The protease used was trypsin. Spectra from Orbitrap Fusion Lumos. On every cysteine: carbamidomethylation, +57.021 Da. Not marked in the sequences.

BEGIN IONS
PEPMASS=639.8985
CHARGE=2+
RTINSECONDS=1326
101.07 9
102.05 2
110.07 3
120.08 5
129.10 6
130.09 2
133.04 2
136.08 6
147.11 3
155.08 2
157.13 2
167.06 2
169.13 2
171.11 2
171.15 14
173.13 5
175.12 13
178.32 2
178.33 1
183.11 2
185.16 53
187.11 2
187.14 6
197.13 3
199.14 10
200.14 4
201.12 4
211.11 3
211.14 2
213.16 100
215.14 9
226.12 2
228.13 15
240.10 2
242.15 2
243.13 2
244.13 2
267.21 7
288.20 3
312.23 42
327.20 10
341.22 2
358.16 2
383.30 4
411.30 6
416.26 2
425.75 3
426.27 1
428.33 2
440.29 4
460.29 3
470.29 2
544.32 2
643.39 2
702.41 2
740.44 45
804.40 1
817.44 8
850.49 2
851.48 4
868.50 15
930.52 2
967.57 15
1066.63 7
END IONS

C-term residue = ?
Arginine (R)

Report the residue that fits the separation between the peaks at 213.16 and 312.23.
A residue mass of 99.07, that of valine (V), matches the observed gap of 99.07.

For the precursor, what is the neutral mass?
The value is 1277.782 Da, the product of (m/z − 1.00728) and 2.

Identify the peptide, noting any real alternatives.
VLVVQPVQQLR
Confidence: firm

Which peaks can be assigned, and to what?
101.07 is imm(Q) | 169.13 is int(PV-CO) | 171.15 is int(VV-CO) | 175.12 is y1 | 185.16 is a2 | 197.13 is int(PV) | 199.14 is int(VV) | 200.14 is int(VQ-CO) | 213.16 is b2 | 226.12 is int(QP) | 228.13 is int(VQ) | 242.15 is int(QL) | 288.20 is y2 | 312.23 is b3 | 327.20 is int(VVQ) | 383.30 is a4 | 411.30 is b4 | 416.26 is y3 | 440.29 is int(LVVQ) | 544.32 is y4 | 643.39 is y5 | 740.44 is y6 | 851.48 is y7-NH3 | 868.50 is y7 | 967.57 is y8 | 1066.63 is y9

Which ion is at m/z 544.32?
The peak at m/z 544.32 belongs to y4, i.e. the last 4 residues (QQLR), charge 1+.

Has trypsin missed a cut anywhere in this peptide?
Missed cleavages: none.